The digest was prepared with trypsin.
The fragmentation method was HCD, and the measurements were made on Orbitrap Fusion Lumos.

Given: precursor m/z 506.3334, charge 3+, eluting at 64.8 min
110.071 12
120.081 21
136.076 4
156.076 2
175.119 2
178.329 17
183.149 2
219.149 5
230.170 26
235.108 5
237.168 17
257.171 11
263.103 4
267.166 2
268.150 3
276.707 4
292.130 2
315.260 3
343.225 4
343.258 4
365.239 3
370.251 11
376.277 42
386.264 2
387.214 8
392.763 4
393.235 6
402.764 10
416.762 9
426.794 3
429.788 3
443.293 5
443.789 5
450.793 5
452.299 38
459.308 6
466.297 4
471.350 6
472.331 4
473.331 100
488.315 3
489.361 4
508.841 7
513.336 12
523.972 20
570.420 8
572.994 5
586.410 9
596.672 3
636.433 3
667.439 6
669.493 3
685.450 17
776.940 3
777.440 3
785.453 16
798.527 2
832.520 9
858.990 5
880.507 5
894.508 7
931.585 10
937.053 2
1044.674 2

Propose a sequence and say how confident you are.
- IK(tmt)VDFVIPK(tmt) (prob. 0.99)

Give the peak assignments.
* 120.081 = imm F
* 230.170 = tag ion
* 235.108 = int. DF-CO
* 237.168 = y(2)++
* 263.103 = int. DF
* 276.707 = b(3)-H2O++
* 343.225 = b(4)++
* 376.277 = y(1)
* 416.762 = b(5)++
* 466.297 = b(6)++
* 471.350 = b(2)
* 473.331 = y(2)
* 570.420 = b(3)
* 586.410 = y(3)
* 667.439 = b(4)-H2O
* 685.450 = b(4)
* 832.520 = b(5)
* 931.585 = b(6)
* 1044.674 = b(7)

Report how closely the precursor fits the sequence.
The calculated m/z is 506.3338, so the error is -0.7 ppm.

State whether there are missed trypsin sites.
1 in total, after K2.

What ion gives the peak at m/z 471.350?
m/z 471.350: b(2), the first 2 residues (IK), charge 1+.

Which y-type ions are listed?
y1, y2 and y3.